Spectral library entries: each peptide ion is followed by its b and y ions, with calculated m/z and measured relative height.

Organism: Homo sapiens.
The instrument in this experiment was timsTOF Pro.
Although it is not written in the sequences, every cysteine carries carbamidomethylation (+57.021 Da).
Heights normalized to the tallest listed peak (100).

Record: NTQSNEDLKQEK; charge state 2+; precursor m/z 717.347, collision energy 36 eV
1218.596(34%) (y10)
1090.537(12%) (y9)
1003.505(27%) (y8)
889.463(64%) (y7)
789.301(12%) (b7)
760.420(11%) (y6)
674.274(12%) (b6)
645.393(13%) (y5)
532.309(100%) (y4)
404.214(26%) (y3)
276.155(67%) (y2)
216.098(59%) (b2)

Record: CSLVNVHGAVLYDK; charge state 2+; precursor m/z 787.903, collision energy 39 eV
1313.667(25%) (b12)
1214.653(74%) (y11)
1150.604(26%) (b11)
1115.584(28%) (y10)
1037.520(11%) (b10)
1001.541(25%) (y9)
938.451(61%) (b9)
902.473(62%) (y8)
867.414(11%) (b8)
810.393(41%) (b7)
765.414(48%) (y7)
708.393(35%) (y6)
673.334(11%) (b6)
637.356(28%) (y5)
574.265(49%) (b5)
538.287(32%) (y4)
460.222(25%) (b4)
425.203(100%) (y3)
361.154(98%) (b3)
262.140(44%) (y2)
248.070(65%) (b2)

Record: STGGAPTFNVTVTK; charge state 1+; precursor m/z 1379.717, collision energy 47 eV
1132.563(52%) (b12)
1033.495(54%) (b11)
1006.557(79%) (y9)
932.447(81%) (b10)
833.379(100%) (b9)
719.336(85%) (b8)
661.388(19%) (y6)
547.345(21%) (y5)

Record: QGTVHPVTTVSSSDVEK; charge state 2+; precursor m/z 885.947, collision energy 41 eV
1396.670(45%) (b14)
1385.691(39%) (y13)
1248.632(45%) (y12)
1151.579(52%) (y11)
1052.511(31%) (y10)
1020.547(27%) (b10)
921.479(12%) (b9)
850.415(14%) (y8)
820.431(98%) (b8)
751.347(66%) (y7)
719.383(53%) (b7)
664.315(61%) (y6)
523.262(100%) (b5)
490.251(12%) (y4)
386.203(65%) (b4)
375.224(81%) (y3)
276.155(53%) (y2)

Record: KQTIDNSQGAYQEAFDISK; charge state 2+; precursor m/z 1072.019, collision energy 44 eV
1334.634(24%) (b12)
1043.512(9%) (b10)
937.463(18%) (y8)
915.453(25%) (b8)
809.404(24%) (y7)
787.394(20%) (b7)
700.362(9%) (b6)
680.361(32%) (y6)
609.324(40%) (y5)
586.320(100%) (b5)
471.293(65%) (b4)
462.256(20%) (y4)
358.208(34%) (b3)
347.229(42%) (y3)
257.161(21%) (b2)

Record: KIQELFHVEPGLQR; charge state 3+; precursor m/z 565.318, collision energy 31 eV
935.506(11%) (y8)
896.499(12%) (b7)
798.447(29%) (y7)
783.425(18%) (y13++)
759.440(5%) (b6)
726.883(27%) (y12++)
699.378(12%) (y6)
662.854(21%) (y11++)
598.333(5%) (y10++)
570.336(100%) (y5)
499.287(6%) (b4)
498.287(6%) (b8++)
473.283(22%) (y4)
468.257(27%) (y8++)
416.262(12%) (y3)

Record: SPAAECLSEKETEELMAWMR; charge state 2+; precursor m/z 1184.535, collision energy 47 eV
1295.576(43%) (y10)
1166.533(40%) (y9)
1073.493(100%) (b10)
1065.486(65%) (y8)
945.398(17%) (b9)
936.443(72%) (y7)
729.324(17%) (b7)
616.240(83%) (b6)
563.276(72%) (y4)
492.239(68%) (y3)
456.209(71%) (b5)
327.166(35%) (b4)

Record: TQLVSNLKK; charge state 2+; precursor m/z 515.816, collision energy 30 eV
929.578(18%) (y8)
884.520(37%) (b8)
801.519(45%) (y7)
756.425(14%) (b7)
688.435(44%) (y6)
589.367(39%) (y5)
502.335(7%) (y4)
388.292(9%) (y3)
343.198(50%) (b3)
275.208(27%) (y2)
230.114(100%) (b2)

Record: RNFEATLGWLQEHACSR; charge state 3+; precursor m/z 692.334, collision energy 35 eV
1316.675(9%) (b11)
1188.616(13%) (b10)
1075.532(37%) (b9)
1000.463(25%) (y8)
907.426(29%) (b15++)
889.453(45%) (b8)
887.379(100%) (y7)
832.431(40%) (b7)
827.410(22%) (b14++)
791.892(51%) (b13++)
759.320(55%) (y6)
719.347(45%) (b6)
678.828(37%) (y11++)
630.278(57%) (y5)
622.285(49%) (y10++)
618.299(32%) (b5)
594.812(23%) (b10++)
593.775(66%) (y9++)
547.262(67%) (b4)
538.270(40%) (b9++)
500.735(36%) (y8++)
493.219(49%) (y4)
445.230(64%) (b8++)
444.193(19%) (y7++)
422.182(64%) (y3)
418.220(37%) (b3)
416.719(18%) (b7++)
380.164(26%) (y6++)
360.177(33%) (b6++)
315.642(40%) (y5++)

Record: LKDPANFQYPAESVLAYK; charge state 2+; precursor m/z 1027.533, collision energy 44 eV
1697.853(41%) (y15)
1673.853(52%) (b15)
1415.721(60%) (y12)
1268.652(27%) (y11)
1245.626(17%) (b11)
1140.594(34%) (y10)
1077.536(42%) (b9)
977.530(50%) (y9)
914.473(21%) (b8)
880.477(17%) (y8)
809.440(47%) (y7)
786.414(64%) (b7)
680.398(27%) (y6)
639.346(25%) (b6)
593.366(25%) (y5)
525.303(77%) (b5)
494.297(39%) (y4)
454.266(66%) (b4)
381.213(98%) (y3)
357.213(100%) (b3)
310.176(49%) (y2)
242.186(40%) (b2)